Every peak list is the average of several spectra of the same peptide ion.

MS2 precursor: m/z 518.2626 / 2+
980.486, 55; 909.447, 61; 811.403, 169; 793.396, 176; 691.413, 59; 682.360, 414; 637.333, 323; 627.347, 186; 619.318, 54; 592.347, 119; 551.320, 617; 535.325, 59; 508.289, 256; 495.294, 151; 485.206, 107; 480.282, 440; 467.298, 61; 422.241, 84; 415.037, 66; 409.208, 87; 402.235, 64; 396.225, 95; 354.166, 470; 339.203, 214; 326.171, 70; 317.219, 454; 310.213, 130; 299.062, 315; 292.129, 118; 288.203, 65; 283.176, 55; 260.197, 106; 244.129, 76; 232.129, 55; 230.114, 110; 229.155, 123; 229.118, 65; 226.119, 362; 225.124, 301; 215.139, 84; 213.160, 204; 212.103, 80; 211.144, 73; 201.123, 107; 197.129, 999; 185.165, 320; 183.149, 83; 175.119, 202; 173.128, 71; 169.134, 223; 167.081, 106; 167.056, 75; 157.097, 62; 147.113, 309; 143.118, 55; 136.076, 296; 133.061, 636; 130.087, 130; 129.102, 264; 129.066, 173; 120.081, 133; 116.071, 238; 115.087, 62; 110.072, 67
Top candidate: E(-18.01)IEMAYGLK
Match probability: 99%
Alternatives: n/a
PTMs: cyclisation to pyroglutamate on E1 | Share of listed intensity explained: 46% | Bond coverage: 7 of 8 | Stretches of unproven order: E1-I2
Labelled peaks: 197.129 = a2, 551.320 = y5, 354.166 = b3, 317.219 = y3, 480.282 = y4, 682.360 = y6, 147.113 = y1, 225.124 = b2, 136.076 = immonium Y, 129.102 = y1-18, 793.396 = y7-18, 811.403 = y7, 130.087 = y1-17, 292.129 = AYG internal, 485.206 = b4, 260.197 = y2, 326.171 = a3, 232.129 = y4-17^2

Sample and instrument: Sample from Escherichia coli. The fragments were produced by HCD.